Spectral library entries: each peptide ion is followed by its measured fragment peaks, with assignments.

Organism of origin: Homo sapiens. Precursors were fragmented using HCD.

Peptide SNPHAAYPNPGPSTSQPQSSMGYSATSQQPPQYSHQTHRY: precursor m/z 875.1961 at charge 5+
115.087	9	?
136.076	19	immonium Y
155.082	5	PG internal
202.083	4	b2
212.103	15	NP internal
216.099	6	SQ internal
226.119	23	QP internal
295.141	5	SQP-H2O internal
313.150	7	SQP internal
338.182	4	y2
364.162	5	?
382.173	5	?
404.192	4	?
419.697	7	b8++
422.204	5	?
436.195	7	b4
471.894	4	y11+++
475.238	4	y3
476.718	12	b9++
483.220	5	?
501.230	12	PSTSQ internal
507.232	11	b5
540.255	8	PHAAY internal
544.272	4	?
545.242	7	b11-NH3++
553.755	18	b11++
576.292	6	y4
578.268	20	b6
603.274	5	?
637.298	9	?
638.292	5	?
655.307	23	?
658.810	10	y10++
687.316	4	y5-NH3
688.313	4	?
698.829	4	y11-NH3++
704.348	5	y5
707.338	100	y11++
713.338	8	a7
723.320	8	b7-H2O
726.337	4	?
731.328	4	b15-NH3++
740.339	4	?
741.333	59	b7
751.351	8	?
762.362	6	y12-H2O++
762.855	24	y12-NH3++
771.868	4	?
786.356	6	?
794.863	7	b16-H2O++
795.359	16	b16-NH3++
803.869	12	b16++
826.389	4	y13-H2O++
826.889	11	y13-NH3++
835.394	5	y13++
835.891	7	y13++ 13C
838.373	5	?
841.411	7	y6
866.404	6	?
878.913	22	y14++
911.412	5	y7-NH3
916.752	4	?
917.080	9	?
922.758	10	y24+++
923.087	23	y24+++ 13C
928.441	8	y7
929.437	33	y15++
952.429	72	b9
956.439	5	y16-NH3++
960.441	5	?
964.954	21	y16++
994.954	5	?
999.465	4	y17-H2O++
999.971	6	y17-H2O++ 13C
1003.448	4	b20++
1008.472	35	y17++
1081.477	4	?
1084.158	5	?
1089.490	15	y29+++
1089.804	14	?
1090.192	13	?
1090.497	31	?
1097.481	4	b22++
1106.500	19	b11
1109.513	8	y19-H2O++
1118.513	33	y19++
1140.853	6	y31+++
1184.035	8	y20++
1185.510	5	?
1219.552	4	y9
1227.559	9	y21++
1228.540	7	?
1262.558	4	y22-NH3++
1271.068	14	y22++
1316.614	6	y10
1317.611	7	y10 13C
1383.630	12	y24++
1384.127	25	y24++ 13C
1413.668	35	y11
1606.731	5	b16
Conf.: 99%

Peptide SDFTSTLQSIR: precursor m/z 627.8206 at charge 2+
143.118	3	?
147.113	13	?
157.061	8	?
157.097	7	?
158.093	3	y1-NH3
159.092	3	?
169.133	13	?
171.076	3	?
171.113	7	?
173.128	5	?
175.071	7	a2
175.119	16	y1
176.107	4	?
183.149	6	?
185.092	7	?
186.123	3	?
197.128	9	TL-H2O internal
203.067	17	b2
211.144	12	?
213.087	3	?
215.139	3	TL internal
221.128	10	FT-CO internal
226.119	3	?
231.112	6	FT-H2O internal
233.092	3	?
242.113	8	?
242.150	4	LQ internal
244.165	20	?
249.123	10	FT internal
249.159	8	?
268.165	9	?
278.114	6	?
288.202	5	y2
298.101	3	?
310.213	9	?
312.155	3	?
327.202	3	?
350.134	13	b3
353.255	4	?
369.214	3	?
375.234	15	y3
381.250	22	?
407.241	3	?
433.172	8	b4-H2O
451.182	6	b4
466.339	6	?
474.738	9	?
494.333	8	?
503.295	25	y4
514.285	9	?
522.311	8	?
543.267	3	?
560.529	11	?
573.394	6	?
574.360	8	?
583.282	3	?
583.790	6	?
584.321	5	?
615.349	3	?
616.379	24	y5
619.304	3	parent-NH3++
623.363	9	?
692.320	3	?
696.354	3	?
705.310	3	?
717.424	36	y6
720.310	16	?
736.432	7	?
739.380	3	?
768.431	8	?
770.442	3	?
773.414	6	?
786.438	3	y7-H2O
799.452	6	?
804.457	100	y7
806.455	7	?
811.373	3	?
833.390	11	?
851.414	3	?
861.477	3	?
869.476	6	?
870.468	3	?
872.423	3	?
887.484	6	?
890.427	3	?
898.403	15	?
899.421	8	?
905.504	75	y8
907.495	7	?
926.513	8	?
934.447	3	?
935.452	3	?
948.467	12	?
977.515	9	?
1001.484	3	?
1011.502	3	?
1014.541	7	?
1052.576	18	y9
1068.508	8	?
1069.516	8	?
Conf.: 99%

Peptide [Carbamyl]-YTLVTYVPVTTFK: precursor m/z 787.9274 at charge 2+
163.533	3	?
165.656	3	?
179.081	6	a1
187.143	4	TL-CO internal
197.129	3	VP internal
204.134	18	?
207.076	15	b1
213.160	3	LV internal
215.139	2	TL internal
247.108	4	TY-H2O internal
262.118	4	?
265.118	7	TY internal
267.684	4	?
273.053	5	?
290.113	40	b2-H2O
295.174	4	?
308.123	51	b2
317.218	3	?
330.140	8	?
344.091	15	?
375.201	4	?
381.212	5	?
395.229	6	y3
403.197	45	b3-H2O
413.113	14	?
414.269	100	?
414.319	5	?
421.207	39	b3
424.463	4	?
431.122	5	?
470.133	5	?
496.276	15	y4
518.231	6	?
520.273	16	b4
527.354	40	?
545.166	6	?
560.365	19	?
602.188	39	?
603.312	7	b5-H2O
608.367	4	?
626.425	15	?
673.223	41	?
692.396	64	y6
733.912	4	?
735.652	4	?
739.503	22	?
791.467	26	y7
820.289	25	?
833.449	5	?
886.579	29	?
887.567	13	?
933.373	14	?
954.535	19	y8
1014.636	15	?
1032.417	5	?
1055.571	59	y9
1071.655	18	?
1073.682	4	?
1128.681	27	?
1154.638	24	y10
1534.690	4	?
1535.117	5	?
Conf.: 99%

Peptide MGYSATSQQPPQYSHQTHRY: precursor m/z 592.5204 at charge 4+
110.072	2	immonium H
129.066	3	?
129.103	3	?
136.076	13	immonium Y
143.082	2	?
147.113	3	?
171.077	4	?
188.103	7	SQ-CO internal
189.070	3	b2
193.098	2	?
198.088	4	SQ-H2O internal
198.124	2	QP-CO internal
199.181	2	?
208.109	2	?
216.098	17	SQ internal
226.119	6	QP internal
227.176	2	?
239.095	3	?
257.125	3	QQ internal
285.010	4	?
290.114	2	GYS-H2O internal
299.062	4	?
306.129	2	?
308.124	2	GYS internal
323.173	2	QPP internal
327.131	3	?
329.126	3	?
331.634	2	?
338.183	2	y2
340.640	2	?
344.158	2	SQQ internal
352.133	3	b3
355.071	26	?
356.218	2	?
361.150	5	QYS-H2O internal
373.080	2	?
379.162	3	QYS internal
389.184	2	PQY internal
404.669	2	?
421.154	2	b4-H2O
434.204	2	?
439.544	2	y10+++
466.225	2	?
471.894	15	y11+++
475.243	3	y3
482.211	2	a5
492.189	2	b5-H2O
508.579	2	?
510.204	3	b5
512.763	2	?
546.251	3	y8++
547.270	2	?
561.277	2	?
569.783	11	?
575.232	2	?
576.293	5	y4
601.345	2	?
601.774	5	y9-NH3++
602.268	3	?
603.261	2	?
610.287	3	y9++
611.248	4	b6
616.800	3	?
619.310	2	?
625.806	5	?
626.307	6	?
641.291	2	?
641.794	2	?
649.803	2	y10-H2O++
658.812	39	y10++
677.373	5	?
680.269	3	b7-H2O
697.297	2	?
698.330	2	y11-H2O++
698.832	5	?
699.325	3	?
704.351	6	y5
707.338	100	y11++
715.310	2	?
716.330	3	?
729.404	3	?
754.342	2	?
762.363	6	y12-H2O++
762.856	18	y12-NH3++
778.415	17	?
808.331	2	b8-H2O
818.372	4	?
826.341	2	b8
826.885	2	y13-NH3++
827.376	3	?
828.470	2	?
841.407	4	y6
844.379	2	?
928.441	8	y7
941.478	22	?
957.509	2	?
1052.510	4	?
1091.506	7	y8
1219.562	2	y9
1316.615	4	y10
Conf.: 99%

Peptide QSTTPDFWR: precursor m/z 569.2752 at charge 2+
110.072	7	?
120.082	6	immonium F
128.351	2	?
129.103	5	?
130.370	2	?
136.077	8	?
149.793	2	?
157.099	4	?
159.092	3	immonium W
161.180	3	?
170.094	9	?
171.078	3	?
175.121	12	y1
185.093	7	?
198.089	9	b2-H2O
199.073	5	b2-NH3
201.124	3	?
216.100	4	b2
231.310	3	?
256.006	3	?
274.014	5	?
284.011	28	?
300.121	4	b3-NH3
360.680	18	y5++
361.195	3	?
383.160	14	?
388.240	4	?
455.966	4	?
508.272	36	y3
529.744	4	?
542.752	4	?
551.260	4	?
560.269	47	parent-H2O++
612.269	5	b6-H2O
623.301	8	y4
720.353	100	y5
741.615	4	?
821.400	17	y6
922.452	18	y7
1009.485	7	y8
1106.585	4	?
Conf.: 99%

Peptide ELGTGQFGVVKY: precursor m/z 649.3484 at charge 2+
115.088	8	?
120.082	5	immonium F
129.103	100	?
131.083	19	?
136.077	34	immonium Y
141.067	11	?
147.114	12	?
158.093	8	?
159.078	15	?
162.199	5	?
175.120	54	?
182.083	10	y1
185.105	8	?
185.166	13	?
186.089	5	?
197.130	33	?
201.125	5	?
215.141	97	a2
225.125	29	b2-H2O
228.172	30	?
235.145	11	?
240.136	5	?
243.135	19	b2
254.152	5	?
272.178	8	?
287.137	4	TGQ internal
293.152	9	y2-NH3
304.167	11	FGV internal
310.179	73	y2
326.146	4	?
355.200	5	?
365.184	15	?
383.195	27	b4-H2O
403.235	4	FGVV internal
409.247	28	y3
422.208	18	?
439.234	5	?
440.217	8	b5-H2O
440.749	9	?
457.244	5	?
472.223	9	?
482.313	8	?
489.252	5	?
500.213	12	?
513.216	4	?
530.332	5	?
543.292	5	?
550.262	14	?
551.258	4	?
565.341	26	y5
568.276	14	b6-H2O
570.794	31	?
588.319	8	?
607.226	4	?
617.369	20	?
622.318	4	?
629.306	16	?
633.628	9	?
638.630	4	?
640.318	8	?
642.295	19	?
642.634	39	?
642.969	33	?
697.337	10	?
707.791	9	?
712.408	33	y6
715.350	21	b7-H2O
722.348	18	?
728.375	11	?
730.448	13	?
746.388	9	?
754.359	12	?
763.832	4	?
772.375	11	b8-H2O
775.333	8	?
786.865	5	?
787.379	7	?
803.323	15	?
808.279	4	?
820.876	8	?
823.436	12	y7-NH3
824.426	5	?
829.369	5	?
840.469	4	y7
853.439	4	?
858.500	7	?
870.896	12	?
871.405	16	?
879.898	12	?
880.412	11	?
881.396	4	?
884.893	25	?
885.394	37	?
894.411	12	?
897.490	46	y8
960.963	10	?
961.460	16	?
998.535	12	y9
1037.552	9	y10-H2O
1055.562	74	y10
Conf.: 99%